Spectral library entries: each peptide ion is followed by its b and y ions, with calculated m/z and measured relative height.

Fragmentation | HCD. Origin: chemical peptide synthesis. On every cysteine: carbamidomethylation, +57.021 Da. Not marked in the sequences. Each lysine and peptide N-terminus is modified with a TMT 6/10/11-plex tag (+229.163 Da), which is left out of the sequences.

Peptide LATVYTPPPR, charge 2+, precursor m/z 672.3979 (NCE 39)
466.277, 100 "y4"; 614.407, 80 "b4"; 343.254, 70 "b1"; 515.339, 65 "b3"; 777.471, 53 "b5"; 414.291, 49 "b2"; 878.518, 42 "b6"; 1001.541, 33 "y9";
175.119, 28 "y1"; 930.504, 20 "y8"; 369.224, 18 "y3"; 730.388, 18 "y6"; 272.172, 16 "y2"; 567.325, 12 "y5"; 829.457, 12 "y7"; 975.571, 2 "b7"

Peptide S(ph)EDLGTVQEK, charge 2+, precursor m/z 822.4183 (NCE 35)
376.276, 100 "y1"; 1003.599, 70 "y7"; 633.377, 69 "y3"; 890.514, 58 "y6"; 505.318, 51 "y2"; 641.238, 50 "b3"; 397.169, 30 "b1"; 732.445, 30 "y4";
833.493, 19 "y5"; 1118.625, 17 "y8"; 754.322, 16 "b4"; 1247.668, 12 "y9"; 526.211, 6 "b2"; 811.344, 6 "b5"; 1139.518, 4 "b8"

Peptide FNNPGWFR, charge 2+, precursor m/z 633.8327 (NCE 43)
605.324, 100 "b3"; 175.119, 79 "y1"; 759.399, 69 "b5"; 491.282, 48 "b2"; 662.341, 48 "y5"; 377.239, 33 "b1"; 890.427, 16 "y7"; 322.187, 14 "y2";
702.377, 11 "b4"; 776.384, 9 "y6"; 945.478, 7 "b6"; 565.288, 6 "y4"; 508.267, 5 "y3"

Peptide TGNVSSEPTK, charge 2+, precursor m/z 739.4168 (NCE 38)
574.376, 100 "y3"; 502.282, 41 "b3"; 904.457, 38 "b7"; 877.483, 34 "y6"; 376.276, 31 "y1"; 601.351, 24 "b4"; 331.218, 18 "b1"; 775.415, 14 "b6";
790.451, 13 "y5"; 688.383, 10 "b5"; 388.239, 9 "b2"; 976.551, 8 "y7"; 703.419, 7 "y4"; 1147.616, 6 "y9"

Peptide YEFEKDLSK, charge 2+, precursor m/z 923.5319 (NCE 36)
1270.672, 100 "b6"; 576.392, 98 "y3"; 635.840, 51 "b6²⁺"; 522.276, 47 "b2"; 376.276, 44 "y1"; 463.308, 33 "y2"; 393.234, 31 "b1"; 798.387, 29 "b4";
662.897, 28 "y7²⁺"; 691.419, 28 "y4"; 1324.788, 28 "y7"; 1048.677, 27 "y5"; 524.842, 21 "y5²⁺"; 1155.645, 21 "b5"; 727.419, 19 "y8²⁺"; 1453.830, 18 "y8";
669.345, 17 "b3"; 1383.756, 17 "b7"; 1177.719, 16 "y6"; 1470.788, 11 "b8"; 735.898, 9 "b8²⁺"; 589.363, 8 "y6²⁺"; 578.326, 3 "b5²⁺"

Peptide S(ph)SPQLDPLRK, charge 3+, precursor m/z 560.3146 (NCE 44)
371.760, 100 "y4²⁺"; 376.276, 19 "y1"; 397.169, 3 "b1"; 598.372, 3 "y8²⁺"; 266.692, 2 "y2²⁺"; 484.201, 2 "b2"; 709.312, 2 "b4"; 323.234, 1 "y3²⁺";
641.888, 1 "y9²⁺"

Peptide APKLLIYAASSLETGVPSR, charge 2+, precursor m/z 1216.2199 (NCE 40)
301.207, 100 "b1"; 1066.120, 94 "y18²⁺"; 1337.670, 78 "y13"; 616.341, 76 "y6"; 359.204, 60 "y3"; 868.602, 60 "b4"; 755.518, 55 "b3"; 981.686, 51 "b5";
1174.606, 37 "y12"; 1094.770, 34 "b6"; 1103.569, 34 "y11"; 175.119, 33 "y1"; 1450.754, 31 "y14"; 700.458, 28 "b9²⁺"; 1563.838, 26 "y15"; 1257.833, 25 "b7";
515.294, 20 "y5"; 1676.922, 20 "y16"; 743.974, 17 "b10²⁺"; 1032.532, 16 "y10"; 787.490, 15 "b11²⁺"; 908.553, 15 "b13²⁺"; 1328.871, 15 "b8"; 858.468, 14 "y8";
945.500, 13 "y9"; 458.272, 12 "y4"; 1017.593, 11 "y17²⁺"; 745.384, 10 "y7"; 1917.146, 9 "b14"

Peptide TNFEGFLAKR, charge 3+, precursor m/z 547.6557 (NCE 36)
460.798, 100 "y6²⁺"; 778.393, 85 "b5"; 733.924, 80 "b9²⁺"; 721.372, 60 "b4"; 175.119, 50 "y1"; 925.462, 48 "b6"; 655.875, 46 "y9²⁺"; 592.329, 41 "b3";
445.261, 33 "b2"; 598.853, 20 "y8²⁺"; 920.588, 17 "y6"; 331.218, 14 "b1"; 1038.546, 12 "b7"; 1049.630, 12 "y7"; 603.414, 11 "y3"; 525.319, 10 "y7²⁺";
716.498, 10 "y4"; 1310.742, 8 "y9"; 358.753, 7 "y4²⁺"; 1109.583, 7 "b8"; 1196.699, 6 "y8"; 302.211, 5 "y3²⁺"; 532.377, 4 "y2"; 266.692, 3 "y2²⁺";
432.287, 3 "y5²⁺"; 863.566, 3 "y5"

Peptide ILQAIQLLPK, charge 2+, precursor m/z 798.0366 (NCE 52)
343.254, 100 "b1"; 584.397, 96 "b3"; 456.338, 67 "b2"; 655.434, 60 "b4"; 473.328, 58 "y2"; 376.276, 28 "y1"; 768.518, 18 "b5"; 896.577, 10 "b6";
586.413, 5 "y3"

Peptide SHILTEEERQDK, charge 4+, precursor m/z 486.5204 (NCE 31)
632.323, 100 "y8²⁺"; 454.261, 79 "b2"; 688.865, 72 "y9²⁺"; 581.799, 21 "y7²⁺"; 567.345, 20 "b3"; 284.176, 16 "b3²⁺"; 517.277, 12 "y6²⁺"; 452.756, 11 "y5²⁺";
227.634, 10 "b2²⁺"; 376.276, 8 "y1"; 340.718, 6 "b4²⁺"; 745.407, 5 "y10²⁺"; 317.202, 3 "b1"; 388.235, 3 "y4²⁺"; 491.303, 3 "y2"; 391.242, 2 "b5²⁺";
619.361, 2 "y3"; 455.763, 1 "b6²⁺"